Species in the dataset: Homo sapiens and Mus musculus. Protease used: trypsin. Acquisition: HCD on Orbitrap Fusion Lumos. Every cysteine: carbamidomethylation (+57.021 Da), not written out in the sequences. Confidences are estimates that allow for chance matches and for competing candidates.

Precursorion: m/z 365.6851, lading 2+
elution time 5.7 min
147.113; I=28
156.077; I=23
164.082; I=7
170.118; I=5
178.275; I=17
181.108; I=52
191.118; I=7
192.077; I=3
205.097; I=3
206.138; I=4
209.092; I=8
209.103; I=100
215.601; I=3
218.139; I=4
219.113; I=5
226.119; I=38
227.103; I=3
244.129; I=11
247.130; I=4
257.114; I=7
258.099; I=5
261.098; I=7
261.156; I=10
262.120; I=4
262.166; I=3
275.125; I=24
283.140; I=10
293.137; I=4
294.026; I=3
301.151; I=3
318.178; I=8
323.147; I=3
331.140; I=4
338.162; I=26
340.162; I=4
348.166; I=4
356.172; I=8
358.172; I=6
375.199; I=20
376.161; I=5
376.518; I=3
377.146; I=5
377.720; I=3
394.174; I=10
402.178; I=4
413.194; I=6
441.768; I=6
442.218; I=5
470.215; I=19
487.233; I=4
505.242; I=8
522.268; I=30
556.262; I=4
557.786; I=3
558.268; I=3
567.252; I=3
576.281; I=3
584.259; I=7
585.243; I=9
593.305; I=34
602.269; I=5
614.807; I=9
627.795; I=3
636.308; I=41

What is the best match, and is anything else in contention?
HAFGGNK [99%]

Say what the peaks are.
y1 = 147.113 | y2 = 261.156 | y3 = 318.178 | y4 = 375.199 | y5 = 522.268 | y6 = 593.305 | b2 = 209.103 | b3 = 356.172 | b4 = 413.194 | b5 = 470.215 | b6 = 584.259 | y2-NH3 = 244.129 | y3-NH3 = 301.151 | y4-NH3 = 358.172 | y5-NH3 = 505.242 | y6-NH3 = 576.281 | b3-H2O = 338.162 | a2 = 181.108 | a5 = 442.218 | a6 = 556.262 | internal AF-CO = 191.118 | internal FG = 205.097 | internal AF = 219.113 | internal FGG = 262.120 | internal FGGN = 376.161

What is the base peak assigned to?
mz=209.103; ion=b2; description=the first 2 residues (HA), charge 1+

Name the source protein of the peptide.
ATP-dependent RNA helicase DHX8 (DHX8, Q14562, Homo sapiens), residues 541 to 547; number of other genes with the same peptide: 1.

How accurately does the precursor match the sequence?
Error in ppm: -0.2 (calculated m/z 365.6852).